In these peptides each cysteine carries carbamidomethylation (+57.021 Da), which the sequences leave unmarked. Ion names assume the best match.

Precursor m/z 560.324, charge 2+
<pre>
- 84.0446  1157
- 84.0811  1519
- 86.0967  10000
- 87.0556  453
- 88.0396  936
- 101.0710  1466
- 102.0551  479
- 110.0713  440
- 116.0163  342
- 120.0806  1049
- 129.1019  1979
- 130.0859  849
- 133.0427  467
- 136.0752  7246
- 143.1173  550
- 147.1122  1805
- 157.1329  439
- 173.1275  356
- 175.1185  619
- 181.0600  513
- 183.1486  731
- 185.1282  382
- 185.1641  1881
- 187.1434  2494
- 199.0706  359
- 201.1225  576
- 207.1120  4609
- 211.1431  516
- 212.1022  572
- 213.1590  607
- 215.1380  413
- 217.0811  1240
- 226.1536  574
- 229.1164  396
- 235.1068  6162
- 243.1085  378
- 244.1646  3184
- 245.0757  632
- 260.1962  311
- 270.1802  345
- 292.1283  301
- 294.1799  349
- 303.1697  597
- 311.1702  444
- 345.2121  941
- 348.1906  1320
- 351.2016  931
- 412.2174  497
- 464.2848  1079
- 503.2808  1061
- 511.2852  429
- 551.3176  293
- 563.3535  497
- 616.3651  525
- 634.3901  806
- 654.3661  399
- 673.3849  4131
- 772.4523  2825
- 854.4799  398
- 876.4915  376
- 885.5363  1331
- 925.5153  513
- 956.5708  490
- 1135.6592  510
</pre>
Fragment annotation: [(147.1122, "y1 +K"), (244.1646, "y2 +P"), (345.2121, "y3 +T"), (503.2808, "y5 +GT"), (616.3651, "y6 +L"), (673.3849, "y7 +G"), (772.4523, "y8 +V"), (885.5363, "y9 +I"), (956.5708, "y10 +A"), (235.1068, "b2 +YA"), (348.1906, "b3 +I"), (129.1019, "y1-H2O"), (130.0859, "y1-NH3"), (226.1536, "y2-H2O"), (207.1120, "a2"), (551.3176, "precursor-H2O 2+"), (157.1329, "internal AI-CO"), (185.1282, "internal AI"), (185.1641, "internal IV-CO"), (213.1590, "internal IV"), (270.1802, "internal IVG"), (84.0811, "immonium K-NH3"), (86.0967, "immonium L/I"), (136.0752, "immonium Y")]
Best candidate: YAIVGLGTTPK [0.99]
Mods: none
Formula: C52H86N12O15
Calculated mass: 1118.6336 Da
Share of listed intensity explained: 68%
Cleavages seen: 9 of 10
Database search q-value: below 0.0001
Organism: Phaeodactylum tricornutum
Stretches of unproven order: G7-T8
Apparently also in the isolation window: DENQAVLGFK [z=2] - b2 245.0757, y2 294.1799, y3 351.2016, y4 464.2848, y5 563.3535, y6 634.3901, y8 876.4915

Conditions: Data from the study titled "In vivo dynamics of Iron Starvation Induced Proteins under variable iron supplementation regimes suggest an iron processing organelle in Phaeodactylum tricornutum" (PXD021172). The sample analysed here came from Phaeodactylum tricornutum. Recorded for this sample: material: cells. The sample was digested using trypsin. MS instrument: Q Exactive Plus.